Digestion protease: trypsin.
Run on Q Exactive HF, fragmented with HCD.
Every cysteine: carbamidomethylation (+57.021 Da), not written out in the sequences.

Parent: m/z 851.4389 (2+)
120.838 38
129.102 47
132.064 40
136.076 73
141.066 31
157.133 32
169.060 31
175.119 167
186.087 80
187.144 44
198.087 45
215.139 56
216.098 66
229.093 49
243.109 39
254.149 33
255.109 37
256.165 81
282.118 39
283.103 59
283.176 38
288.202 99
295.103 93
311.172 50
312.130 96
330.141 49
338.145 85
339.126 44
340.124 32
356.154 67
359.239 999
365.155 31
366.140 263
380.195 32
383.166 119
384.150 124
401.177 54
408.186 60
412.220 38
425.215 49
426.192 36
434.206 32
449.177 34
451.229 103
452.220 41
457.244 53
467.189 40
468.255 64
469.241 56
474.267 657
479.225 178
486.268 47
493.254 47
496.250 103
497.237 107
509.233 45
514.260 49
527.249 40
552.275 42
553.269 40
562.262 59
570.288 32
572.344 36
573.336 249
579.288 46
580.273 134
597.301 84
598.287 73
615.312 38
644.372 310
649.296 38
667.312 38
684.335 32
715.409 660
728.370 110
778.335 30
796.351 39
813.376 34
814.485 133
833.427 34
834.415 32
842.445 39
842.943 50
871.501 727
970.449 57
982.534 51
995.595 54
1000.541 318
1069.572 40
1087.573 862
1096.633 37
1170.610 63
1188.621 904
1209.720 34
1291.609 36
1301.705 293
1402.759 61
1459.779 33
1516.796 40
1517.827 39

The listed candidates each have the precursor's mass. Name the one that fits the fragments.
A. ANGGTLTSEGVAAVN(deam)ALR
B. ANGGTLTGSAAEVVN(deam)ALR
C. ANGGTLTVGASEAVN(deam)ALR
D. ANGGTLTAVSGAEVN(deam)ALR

A, ANGGTLTSEGVAAVN(deam)ALR. Matches among the b and y ions: 21 for A, 16 for B, 18 for C and 16 for D.

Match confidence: 0.98
Peaks accounted for:
- 175.12: y1
- 288.20: y2
- 359.24: y3
- 474.27: y4
- 573.34: y5
- 644.37: y6
- 715.41: y7
- 814.49: y8
- 871.50: y9
- 1000.54: y10
- 1087.57: y11
- 1188.62: y12
- 1301.71: y13
- 1402.76: y14
- 1459.78: y15
- 1516.80: y16
- 186.09: b2
- 243.11: b3
- 401.18: b5
- 514.26: b6
- 615.31: b7
- 457.24: y4-NH3
- 982.53: y10-H2O
- 1069.57: y11-H2O
- 1170.61: y12-H2O
- 169.06: b2-NH3
- 282.12: b4-H2O
- 283.10: b4-NH3
- 383.17: b5-H2O
- 384.15: b5-NH3
- 496.25: b6-H2O
- 497.24: b6-NH3
- 597.30: b7-H2O
- 598.29: b7-NH3
- 684.34: b8-H2O
- 813.38: b9-H2O
- 970.45: b11-NH3
- 486.27: a6
- 187.14: int TL-CO
- 198.09: int GGT-H2O
- 215.14: int TL
- 216.10: int GGT
- 229.09: int NGG
- 330.14: int NGGT